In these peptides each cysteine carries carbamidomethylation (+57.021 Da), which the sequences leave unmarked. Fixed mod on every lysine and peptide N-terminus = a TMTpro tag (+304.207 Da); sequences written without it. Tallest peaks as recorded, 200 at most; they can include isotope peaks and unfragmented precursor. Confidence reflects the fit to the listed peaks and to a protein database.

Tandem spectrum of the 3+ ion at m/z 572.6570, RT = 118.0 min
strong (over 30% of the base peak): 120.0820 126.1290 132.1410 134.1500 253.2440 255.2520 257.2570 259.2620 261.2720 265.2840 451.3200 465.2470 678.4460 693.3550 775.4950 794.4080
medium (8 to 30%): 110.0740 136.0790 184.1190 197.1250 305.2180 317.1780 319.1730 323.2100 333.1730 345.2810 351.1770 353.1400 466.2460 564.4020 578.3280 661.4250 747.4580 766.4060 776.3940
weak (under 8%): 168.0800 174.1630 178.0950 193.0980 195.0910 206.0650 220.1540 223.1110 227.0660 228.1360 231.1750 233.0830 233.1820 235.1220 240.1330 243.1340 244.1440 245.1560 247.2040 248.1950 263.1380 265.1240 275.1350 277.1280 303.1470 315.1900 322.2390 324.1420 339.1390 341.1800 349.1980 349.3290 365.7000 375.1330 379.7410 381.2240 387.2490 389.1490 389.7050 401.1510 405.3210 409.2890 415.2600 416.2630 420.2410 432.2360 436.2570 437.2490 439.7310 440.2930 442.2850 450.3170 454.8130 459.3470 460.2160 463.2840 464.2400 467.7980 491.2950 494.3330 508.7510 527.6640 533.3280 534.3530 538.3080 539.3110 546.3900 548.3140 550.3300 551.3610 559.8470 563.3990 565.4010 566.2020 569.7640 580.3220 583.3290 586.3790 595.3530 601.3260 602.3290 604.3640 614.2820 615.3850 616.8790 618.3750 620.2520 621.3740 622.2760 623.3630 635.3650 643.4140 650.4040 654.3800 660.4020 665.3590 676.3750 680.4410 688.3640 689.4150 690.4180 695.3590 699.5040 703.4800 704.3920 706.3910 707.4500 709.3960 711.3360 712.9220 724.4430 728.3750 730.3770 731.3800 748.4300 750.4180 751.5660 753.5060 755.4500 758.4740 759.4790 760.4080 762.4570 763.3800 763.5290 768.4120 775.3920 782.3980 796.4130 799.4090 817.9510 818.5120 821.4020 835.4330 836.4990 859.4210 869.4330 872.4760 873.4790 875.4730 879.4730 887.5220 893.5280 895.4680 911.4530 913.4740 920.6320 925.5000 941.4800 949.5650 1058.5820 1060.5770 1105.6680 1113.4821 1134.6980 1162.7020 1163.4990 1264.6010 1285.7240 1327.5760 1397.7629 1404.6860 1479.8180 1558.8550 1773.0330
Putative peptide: CLDTFPNLK
Confidence: almost certain
PTMs: only the fixed ones; Formula: C65[13C]14H128N14[15N]4O21S; Intensity explained: 36%
Ions assigned: 120.08 immonium F; 126.13 tag reporter; 132.14 tag reporter; 134.15 tag reporter; 379.74 y4-NH3++; 437.25 a1+; 451.32 y1+; 460.22 int. TFPN; 465.25 b1+; 466.25 b1+ 13C; 546.39 y2-H2O+; 550.33 a2+; 564.40 y2+; 565.40 y2+ 13C; 578.33 b2+; 661.43 y3-NH3+; 665.36 a3+; 678.45 y3+; 693.36 b3+; 758.47 y4-NH3+; 759.48 y4-NH3+ 13C; 766.41 a4+; 775.50 y4+; 776.39 b4-H2O+; 794.41 b4+; 913.47 a5+; 941.48 b5+

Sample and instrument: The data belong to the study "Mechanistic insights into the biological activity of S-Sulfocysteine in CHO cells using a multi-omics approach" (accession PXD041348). Organism(s): Cricetulus griseus. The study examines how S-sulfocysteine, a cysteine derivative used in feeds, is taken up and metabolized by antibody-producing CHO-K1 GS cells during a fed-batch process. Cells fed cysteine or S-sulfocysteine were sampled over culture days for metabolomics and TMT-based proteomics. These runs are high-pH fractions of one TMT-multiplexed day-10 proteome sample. Sample conditions: run type: fraction series; strain: CHO-K1 GS; material: cells; extract: tryptic peptides, high pH reversed-phase fraction; fraction: fraction 4. Proteolysis: trypsin. Source instrument: timsTOF Pro.